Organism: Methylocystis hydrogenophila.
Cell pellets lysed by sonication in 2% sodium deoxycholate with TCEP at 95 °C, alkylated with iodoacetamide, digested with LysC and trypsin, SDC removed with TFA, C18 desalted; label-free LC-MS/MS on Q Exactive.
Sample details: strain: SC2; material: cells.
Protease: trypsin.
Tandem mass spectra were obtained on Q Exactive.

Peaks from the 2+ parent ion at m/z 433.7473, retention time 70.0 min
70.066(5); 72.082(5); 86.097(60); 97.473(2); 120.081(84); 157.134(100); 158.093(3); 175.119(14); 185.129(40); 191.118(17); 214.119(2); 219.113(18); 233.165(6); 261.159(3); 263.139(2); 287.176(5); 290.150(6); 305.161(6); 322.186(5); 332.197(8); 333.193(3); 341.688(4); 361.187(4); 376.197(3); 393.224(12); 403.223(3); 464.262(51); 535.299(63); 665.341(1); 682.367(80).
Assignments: y1 = 175.12; y2 = 322.19; y3 = 393.22; y4 = 464.26; y5 = 535.30; y6 = 682.37; y6++ = 341.69; b2 = 185.13; b3 = 332.20; y1-NH3 = 158.09; y2-NH3 = 305.16; y3-NH3 = 376.20; y6-NH3 = 665.34; a2 = 157.13; internal FA-CO = 191.12; internal AAA = 214.12; internal FA = 219.11; internal LF-CO = 233.17; internal LF = 261.16; internal FAA = 290.15; internal FAAA = 361.19; imm. L/I = 86.10; imm. F = 120.08
Ranking:
* ALFAAAFR, 0.99
Precursor error: -1.1 ppm | Matched intensity: 96% | Bond coverage: 6 of 7 | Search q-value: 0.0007 | Measured neutral mass: 865.480 Da